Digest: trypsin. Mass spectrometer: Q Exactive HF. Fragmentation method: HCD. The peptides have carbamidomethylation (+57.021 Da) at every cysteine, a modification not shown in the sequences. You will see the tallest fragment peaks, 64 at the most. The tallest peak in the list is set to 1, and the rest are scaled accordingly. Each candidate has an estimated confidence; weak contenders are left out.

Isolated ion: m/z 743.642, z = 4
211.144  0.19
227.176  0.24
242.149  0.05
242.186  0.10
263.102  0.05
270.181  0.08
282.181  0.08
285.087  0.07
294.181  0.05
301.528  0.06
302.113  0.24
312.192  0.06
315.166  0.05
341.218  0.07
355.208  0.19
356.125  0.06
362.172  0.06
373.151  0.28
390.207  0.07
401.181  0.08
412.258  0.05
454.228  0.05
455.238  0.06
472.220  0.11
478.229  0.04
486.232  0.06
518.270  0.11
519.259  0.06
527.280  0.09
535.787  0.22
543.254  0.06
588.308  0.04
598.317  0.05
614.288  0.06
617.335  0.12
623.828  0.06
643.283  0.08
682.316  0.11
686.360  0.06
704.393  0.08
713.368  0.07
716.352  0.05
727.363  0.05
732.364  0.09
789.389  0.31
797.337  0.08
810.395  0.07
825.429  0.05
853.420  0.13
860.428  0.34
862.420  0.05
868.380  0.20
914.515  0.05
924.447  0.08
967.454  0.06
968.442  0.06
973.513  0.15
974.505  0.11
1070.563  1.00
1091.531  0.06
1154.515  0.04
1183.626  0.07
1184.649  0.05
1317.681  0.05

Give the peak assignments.
y3+ +HAK at 355.208, y4+ +Y at 518.270, y5+ +V at 617.335, y6+ +D at 732.364, y7+ +G at 789.389, y8+ +A at 860.428, y9+ +L at 973.513, y10+ +P at 1070.563, y10++ at 535.787, y11+ +L at 1183.626, y14+++ +WDA at 519.259, b2+ +LL at 227.176, b6+ at 704.393, b10++ at 588.308, b11++ +A at 623.828, b12+ +A at 1317.681, y10-NH3++ at 527.280, int PL at 211.144, int AAV at 242.149, int APL at 282.181, int PLT-H2O at 294.181, int WD at 302.113, int PLT at 312.192, int DKA at 315.166, int WDA at 373.151, int VWD at 401.181, int PLAGD at 454.228, int PLTC at 472.220, int YDKA at 478.229, int WDAL at 486.232, int PLTCA at 543.254

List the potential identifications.
  LLYDKAPLTCAAVWDALPLAGDVYHAK (confidence 99%)

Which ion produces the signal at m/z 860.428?
m/z: 860.428 | Ion: y8+ | Description: the last 8 residues (AGDVYHAK), charge 1+